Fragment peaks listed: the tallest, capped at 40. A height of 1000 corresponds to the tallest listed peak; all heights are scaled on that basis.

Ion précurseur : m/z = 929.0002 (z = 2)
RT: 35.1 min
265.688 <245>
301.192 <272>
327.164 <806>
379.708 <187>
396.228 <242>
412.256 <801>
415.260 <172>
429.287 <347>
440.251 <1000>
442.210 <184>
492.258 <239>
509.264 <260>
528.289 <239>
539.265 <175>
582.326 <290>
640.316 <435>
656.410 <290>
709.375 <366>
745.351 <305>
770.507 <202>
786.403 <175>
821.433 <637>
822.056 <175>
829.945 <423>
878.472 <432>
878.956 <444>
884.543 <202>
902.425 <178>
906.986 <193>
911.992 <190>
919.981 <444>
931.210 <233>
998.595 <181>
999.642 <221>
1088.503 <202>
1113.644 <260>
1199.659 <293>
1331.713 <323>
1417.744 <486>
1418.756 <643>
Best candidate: TPQISMSDIDLNLKGPK (confidence 0.99)
PTMs: none
Elemental formula: C80H137N21O27S
Theoretical neutral mass: 1855.9713 Da
Mass error: +7.8 ppm
Explained intensity: 63%
Bond coverage: 10 of 16
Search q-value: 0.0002
Order taken from the database: S5-M6, D8-D10, N12-L13, G15-K17
Ions assigned: {"301.19": "y3", "327.16": "b3", "412.26": "y4-NH3", "429.29": "y4", "440.25": "b4", "509.26": "b5-H2O", "640.32": "b6-H2O", "656.41": "y6", "709.38": "y13^2+", "745.35": "b7", "821.43": "y15-NH3^2+", "829.95": "y15^2+", "878.47": "y16^2+", "919.98": "prec-H2O^2+", "1088.50": "b10", "1199.66": "y11", "1417.74": "y13", "1418.76": "y13 13C"}

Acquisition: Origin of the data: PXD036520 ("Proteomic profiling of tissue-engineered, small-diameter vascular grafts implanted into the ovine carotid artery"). The biological source of the sample is Ovis aries. The proteins had been digested by trypsin. The experiment used timsTOF Pro as its mass spectrometer.